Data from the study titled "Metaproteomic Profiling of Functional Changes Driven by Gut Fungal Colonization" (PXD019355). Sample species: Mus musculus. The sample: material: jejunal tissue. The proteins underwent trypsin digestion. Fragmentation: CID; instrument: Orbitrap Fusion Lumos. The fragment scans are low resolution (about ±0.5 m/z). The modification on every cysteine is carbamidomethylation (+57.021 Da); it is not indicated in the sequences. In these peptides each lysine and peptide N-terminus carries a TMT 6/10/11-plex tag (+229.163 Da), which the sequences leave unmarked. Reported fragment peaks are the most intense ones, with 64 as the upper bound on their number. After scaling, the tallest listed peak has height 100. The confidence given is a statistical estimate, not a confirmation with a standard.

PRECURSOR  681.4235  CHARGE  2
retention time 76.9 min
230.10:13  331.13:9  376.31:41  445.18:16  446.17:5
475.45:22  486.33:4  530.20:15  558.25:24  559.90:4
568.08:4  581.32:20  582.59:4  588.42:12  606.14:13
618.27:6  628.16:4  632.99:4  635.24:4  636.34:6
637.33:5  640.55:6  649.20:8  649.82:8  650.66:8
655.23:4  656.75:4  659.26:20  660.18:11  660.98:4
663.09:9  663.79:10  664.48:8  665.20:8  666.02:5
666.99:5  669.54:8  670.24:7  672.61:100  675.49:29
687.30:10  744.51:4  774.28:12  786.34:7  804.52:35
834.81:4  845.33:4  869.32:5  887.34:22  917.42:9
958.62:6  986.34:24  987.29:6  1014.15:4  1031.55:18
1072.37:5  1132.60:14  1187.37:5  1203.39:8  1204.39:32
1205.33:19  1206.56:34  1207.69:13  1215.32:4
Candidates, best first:
1) TNIESLVK [firm, 99%]
Modifications: only the fixed ones
Theoretical neutral mass: 1360.8332 Da
Backbone bonds with an ion: 7 of 7
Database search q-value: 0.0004
Protein: Protein disulfide-isomerase A3 (Pdia3, P27773)
Position in protein: 187-194
Organism: Mus musculus
Precursor neutral mass: 1360.832 Da
Termini: one end was not made by the enzyme
Residues the ladder does not order: none
Identified fragments:
230.10:13[n/a]  331.13:9[b1]  376.31:41[y1]  445.18:16[b2]  446.17:5[b2 isotope]
475.45:22[y2]  486.33:4[n/a]  530.20:15[a3]  558.25:24[b3]  559.90:4[n/a]
568.08:4[n/a]  581.32:20[n/a]  582.59:4[n/a]  588.42:12[y3]  606.14:13[n/a]
618.27:6[n/a]  628.16:4[n/a]  632.99:4[n/a]  635.24:4[n/a]  636.34:6[n/a]
637.33:5[n/a]  640.55:6[n/a]  649.20:8[n/a]  649.82:8[n/a]  650.66:8[n/a]
655.23:4[n/a]  656.75:4[n/a]  659.26:20[n/a]  660.18:11[n/a]  660.98:4[n/a]
663.09:9[n/a]  663.79:10[n/a]  664.48:8[n/a]  665.20:8[n/a]  666.02:5[n/a]
666.99:5[n/a]  669.54:8[n/a]  670.24:7[b4-NH3]  672.61:100[p-H2O(2+)]  675.49:29[y4]
687.30:10[b4]  744.51:4[n/a]  774.28:12[b5]  786.34:7[y5-H2O]  804.52:35[y5]
834.81:4[n/a]  845.33:4[n/a]  869.32:5[b6-H2O]  887.34:22[b6]  917.42:9[y6]
958.62:6[n/a]  986.34:24[b7]  987.29:6[b7 isotope]  1014.15:4[n/a]  1031.55:18[y7]
1072.37:5[n/a]  1132.60:14[n/a]  1187.37:5[n/a]  1203.39:8[n/a]  1204.39:32[n/a]
1205.33:19[n/a]  1206.56:34[n/a]  1207.69:13[n/a]  1215.32:4[n/a]